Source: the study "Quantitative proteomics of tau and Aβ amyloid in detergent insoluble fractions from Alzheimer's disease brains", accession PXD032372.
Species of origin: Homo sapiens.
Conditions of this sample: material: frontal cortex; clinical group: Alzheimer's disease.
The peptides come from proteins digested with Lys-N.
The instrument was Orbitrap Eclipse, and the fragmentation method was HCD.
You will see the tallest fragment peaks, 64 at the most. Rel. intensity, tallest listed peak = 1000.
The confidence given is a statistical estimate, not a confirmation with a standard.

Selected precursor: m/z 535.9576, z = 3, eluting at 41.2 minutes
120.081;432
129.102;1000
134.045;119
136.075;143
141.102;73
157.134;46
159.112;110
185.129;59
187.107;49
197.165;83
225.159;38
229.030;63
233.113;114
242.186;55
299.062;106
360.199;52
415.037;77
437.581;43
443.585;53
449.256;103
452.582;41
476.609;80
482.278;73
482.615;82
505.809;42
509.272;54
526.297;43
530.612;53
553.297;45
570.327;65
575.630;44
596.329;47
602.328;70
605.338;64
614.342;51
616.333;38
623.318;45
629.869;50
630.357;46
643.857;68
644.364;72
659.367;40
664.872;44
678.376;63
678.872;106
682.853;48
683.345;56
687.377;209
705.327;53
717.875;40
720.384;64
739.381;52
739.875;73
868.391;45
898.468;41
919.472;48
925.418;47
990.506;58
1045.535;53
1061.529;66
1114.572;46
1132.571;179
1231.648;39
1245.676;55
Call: KLAAAGRVKDEFSVD
Match confidence: 0.99
Also possible: nothing close
Mods: none
Molecular formula: C70H116N20O23
Calculated mass: 1604.8522 Da
Precursor error: -0.8 ppm
Backbone bonds with an ion: 7 of 14
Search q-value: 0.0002
Protein's organism: Homo sapiens
Precursor neutral mass: 1604.851 Da
Order not shown by the fragments: A3-D10
Assignments: 120.081 is immonium F; 134.045 is y1+; 225.159 is b2-NH3+; 233.113 is y2+; 242.186 is b2+; 505.809 is b10++; 570.327 is b11++; 643.857 is b12++; 644.364 is b12++ 13C; 678.376 is b13-H2O++; 678.872 is b13-NH3++; 682.853 is y13++; 687.377 is b13++; 739.381 is y14++